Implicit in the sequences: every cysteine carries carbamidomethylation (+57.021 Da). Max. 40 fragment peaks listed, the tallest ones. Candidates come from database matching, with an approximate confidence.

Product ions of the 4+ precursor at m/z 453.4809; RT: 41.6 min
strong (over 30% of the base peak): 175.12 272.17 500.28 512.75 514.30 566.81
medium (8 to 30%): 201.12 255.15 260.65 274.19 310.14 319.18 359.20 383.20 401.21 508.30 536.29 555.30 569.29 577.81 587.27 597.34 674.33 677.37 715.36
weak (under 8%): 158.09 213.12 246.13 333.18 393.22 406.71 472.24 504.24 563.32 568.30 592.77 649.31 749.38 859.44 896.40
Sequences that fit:
1) KLDDDKPPDICLEPR - 0.99
Mods: only the fixed ones
Chemical formula: C77H127N21O27S
Error: +0.8 ppm
Explained intensity: 54%
Bonds covered: 10 of 14
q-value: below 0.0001
Species: Mus musculus
Observed mass: 1809.894 Da
Residues whose order the peaks leave open: K1-D4, P8-D9
Ions assigned: y_2 (272.17) | b_9++ (512.75) | y_4 (514.30) | y_1 (175.12) | y_5 (674.33) | PPD internal (310.14) | b_10++ (569.29) | y_3 (401.21) | y_2-NH3 (255.15) | b_5 (587.27) | b_6 (715.36) | y_3-H2O (383.20) | b_7++ (406.71) | b_4 (472.24) | b_9-NH3++ (504.24) | b_11++ (649.31) | y_1-NH3 (158.09)

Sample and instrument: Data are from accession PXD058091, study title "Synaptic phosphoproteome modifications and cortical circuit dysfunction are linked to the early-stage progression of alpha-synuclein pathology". Sample source (organism): Mus musculus. Sample conditions: strain: C57; material: sensorimotor cortex homogenate; treatment: alpha-synuclein preformed fibrils; time: 3 months post-injection; extract: phosphopeptide enrichment (PolyMAC). Digestion protease: trypsin. The fragmentation method was HCD, and the measurements were made on Orbitrap Fusion Lumos.